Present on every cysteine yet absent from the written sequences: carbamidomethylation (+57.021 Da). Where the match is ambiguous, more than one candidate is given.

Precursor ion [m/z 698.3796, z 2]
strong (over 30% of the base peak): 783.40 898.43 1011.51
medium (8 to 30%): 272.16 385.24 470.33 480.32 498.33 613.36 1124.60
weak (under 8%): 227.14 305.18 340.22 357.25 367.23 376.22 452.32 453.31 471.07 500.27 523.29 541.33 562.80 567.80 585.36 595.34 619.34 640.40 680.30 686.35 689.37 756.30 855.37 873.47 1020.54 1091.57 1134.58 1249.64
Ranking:
1) TGLLLDPYFAGTK: very high, 99%
Modified residues: none
Molecular formula: C66H102N14O19
Precursor error: +0.1 ppm
Share of listed intensity explained: 93%
Bonds covered: 10 of 12
Source protein: Glycerol kinase (glpK, P63741)
Protein positions: 127-139
Organism: Staphylococcus aureus
Observed mass: 1394.745 Da
Order not fixed by the main ion series: T1-G2, G11-T12
Assignments: y3 at 305.18 | y4 at 376.22 | y5 at 523.29 | y6 at 686.35 | y7 at 783.40 | y8 at 898.43 | y9 at 1011.51 | y10 at 1124.60 | y10^2+ at 562.80 | y11^2+ at 619.34 | b3 at 272.16 | b4 at 385.24 | b5 at 498.33 | b6 at 613.36 | b8 at 873.47 | b9 at 1020.54 | b10 at 1091.57 | b12 at 1249.64 | b4-H2O at 367.23 | b5-H2O at 480.32 | b6-H2O at 595.34 | a4 at 357.25 | a5 at 470.33 | a6 at 585.36 | parent-H2O^2+ at 689.37

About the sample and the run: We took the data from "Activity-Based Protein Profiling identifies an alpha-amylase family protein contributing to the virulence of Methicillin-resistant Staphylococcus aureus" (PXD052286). The sample derives from Staphylococcus aureus. Experimental condition: strain: USA300 JE2; material: cells; medium: tryptic soy agar with 100 mM MgCl2; time: 24 h growth; extract: streptavidin enrichment of probe-labelled proteins. Cleavage enzyme: trypsin. Mass spectrometer: LTQ Orbitrap. Fragmentation method: CID.